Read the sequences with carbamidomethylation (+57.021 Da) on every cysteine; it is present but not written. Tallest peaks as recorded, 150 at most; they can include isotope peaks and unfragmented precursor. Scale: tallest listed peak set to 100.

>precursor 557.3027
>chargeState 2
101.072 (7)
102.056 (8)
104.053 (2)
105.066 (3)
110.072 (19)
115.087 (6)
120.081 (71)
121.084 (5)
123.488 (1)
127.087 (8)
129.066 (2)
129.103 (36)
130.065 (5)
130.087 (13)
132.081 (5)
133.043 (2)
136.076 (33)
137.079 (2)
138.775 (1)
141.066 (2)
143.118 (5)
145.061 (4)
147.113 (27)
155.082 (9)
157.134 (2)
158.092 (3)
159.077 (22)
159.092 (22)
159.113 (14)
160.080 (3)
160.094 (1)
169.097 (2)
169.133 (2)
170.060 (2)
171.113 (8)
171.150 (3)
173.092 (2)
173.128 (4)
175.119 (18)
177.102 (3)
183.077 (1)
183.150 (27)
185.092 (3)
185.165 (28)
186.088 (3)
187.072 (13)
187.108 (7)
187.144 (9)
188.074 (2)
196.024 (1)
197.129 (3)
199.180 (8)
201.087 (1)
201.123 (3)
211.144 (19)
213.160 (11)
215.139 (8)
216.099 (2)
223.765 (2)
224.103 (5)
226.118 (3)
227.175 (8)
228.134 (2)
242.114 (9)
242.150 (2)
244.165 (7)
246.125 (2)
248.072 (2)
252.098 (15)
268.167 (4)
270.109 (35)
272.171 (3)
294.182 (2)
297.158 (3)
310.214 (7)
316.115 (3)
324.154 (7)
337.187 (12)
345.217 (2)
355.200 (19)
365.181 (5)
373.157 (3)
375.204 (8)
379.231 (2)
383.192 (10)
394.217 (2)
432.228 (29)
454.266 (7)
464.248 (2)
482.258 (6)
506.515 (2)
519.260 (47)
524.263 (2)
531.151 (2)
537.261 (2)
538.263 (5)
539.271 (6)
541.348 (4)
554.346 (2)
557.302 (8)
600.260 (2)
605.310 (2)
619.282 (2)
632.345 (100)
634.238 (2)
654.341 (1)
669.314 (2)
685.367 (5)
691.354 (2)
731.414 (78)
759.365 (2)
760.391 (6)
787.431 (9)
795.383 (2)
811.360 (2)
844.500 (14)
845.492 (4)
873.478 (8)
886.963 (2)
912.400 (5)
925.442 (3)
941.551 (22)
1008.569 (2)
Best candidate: N(+0.98)GPLVISGPMK (confident, 98%)
Modifications: deamidation on N1 | Theoretical neutral mass: 1112.5900 Da | Precursor mass error: +0.8 ppm | Backbone bonds with an ion: 8 of 10 | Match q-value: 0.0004 | Stretches of unproven order: N1-G2, P9-M10
Matched peaks: 104.053 is imm M | 127.087 is internal-GP-CO | 129.103 is y1-H2O | 130.087 is y1-NH3 | 145.061 is a2 | 147.113 is y1 | 155.082 is internal-GP | 173.128 is internal-IS-CO | 183.150 is internal-PL-CO | 185.165 is internal-LV-CO | 201.123 is internal-IS | 211.144 is internal-PL | 213.160 is internal-LV | 242.114 is a3 | 252.098 is b3-H2O | 268.167 is internal-GPL | 270.109 is b3 | 310.214 is internal-PLV | 355.200 is a4 | 365.181 is b4-H2O | 373.157 is internal-SGPM | 375.204 is y3 | 383.192 is b4 | 432.228 is y4 | 454.266 is a5 | 464.248 is b5-H2O | 482.258 is b5 | 519.260 is y5 | 557.302 is precursor^2 | 632.345 is y6 | 731.414 is y7 | 844.500 is y8 | 941.551 is y9

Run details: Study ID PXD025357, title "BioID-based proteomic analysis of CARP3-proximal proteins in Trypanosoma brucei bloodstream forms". Sampled organism(s): Trypanosoma brucei. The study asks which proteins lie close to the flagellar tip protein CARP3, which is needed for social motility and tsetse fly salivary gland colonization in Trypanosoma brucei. Sample details: material: cells; time: bloodstream form. Digest: trypsin. Spectra from Q Exactive. Multiply charged fragments may be listed at their singly charged m/z, since the data were charge-deconvoluted.